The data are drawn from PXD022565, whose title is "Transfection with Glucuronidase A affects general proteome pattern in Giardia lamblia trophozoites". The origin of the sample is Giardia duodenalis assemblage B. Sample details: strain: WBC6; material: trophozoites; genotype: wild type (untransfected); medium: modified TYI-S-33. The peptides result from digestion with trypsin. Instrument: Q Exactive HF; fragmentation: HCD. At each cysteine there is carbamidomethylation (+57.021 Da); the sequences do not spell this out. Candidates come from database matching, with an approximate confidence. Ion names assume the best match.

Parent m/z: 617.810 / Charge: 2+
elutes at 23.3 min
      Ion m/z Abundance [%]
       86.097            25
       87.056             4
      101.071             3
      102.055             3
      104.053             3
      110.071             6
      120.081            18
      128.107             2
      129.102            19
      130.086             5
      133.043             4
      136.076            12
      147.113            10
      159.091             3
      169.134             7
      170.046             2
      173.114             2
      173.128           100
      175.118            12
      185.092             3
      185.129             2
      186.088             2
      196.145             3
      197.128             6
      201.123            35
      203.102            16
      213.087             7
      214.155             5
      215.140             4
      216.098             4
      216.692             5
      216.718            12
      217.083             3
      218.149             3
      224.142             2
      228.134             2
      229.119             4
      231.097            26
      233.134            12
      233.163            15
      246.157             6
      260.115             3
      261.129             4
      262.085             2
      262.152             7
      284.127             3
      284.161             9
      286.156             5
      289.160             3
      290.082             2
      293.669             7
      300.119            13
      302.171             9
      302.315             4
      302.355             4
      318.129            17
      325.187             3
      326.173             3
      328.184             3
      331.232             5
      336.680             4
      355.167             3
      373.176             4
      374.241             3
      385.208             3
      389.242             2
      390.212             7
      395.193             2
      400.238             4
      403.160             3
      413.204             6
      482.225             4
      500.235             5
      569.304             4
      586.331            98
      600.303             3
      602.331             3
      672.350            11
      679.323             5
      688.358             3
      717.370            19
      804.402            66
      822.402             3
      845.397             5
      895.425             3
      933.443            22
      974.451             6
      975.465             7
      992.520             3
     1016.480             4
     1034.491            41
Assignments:
175.118	y(1)
262.152	y(2)
390.212	y(3)
586.331	y(5)
293.669	y(5)++
717.370	y(6)
804.402	y(7)
933.443	y(8)
1034.491	y(9)
201.123	b(2)
302.171	b(3)
569.304	y(5)-NH3
1016.480	y(9)-H2O
284.161	b(3)-H2O
413.204	b(4)-H2O
500.235	b(5)-H2O
173.128	a(2)
169.134	int(PV-CO)
197.128	int(PV)
203.102	int(TE-CO)
213.087	int(TE-H2O)
215.140	int(IT)
216.098	int(QS)
217.083	int(ES)
228.134	int(VQ)
231.097	int(TE)
300.119	int(TES-H2O)
318.129	int(TES)
325.187	int(PVQ)
86.097	Imm-L/I
101.071	Imm-Q
102.055	Imm-E
104.053	Imm-M
ID: SITESMPVQSR, probability 0.99
Modifications: none
Formula: C50H87N15O19S
Theoretical neutral mass: 1233.6023 Da
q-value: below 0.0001
Order not shown by the fragments: S1-I2, P7-V8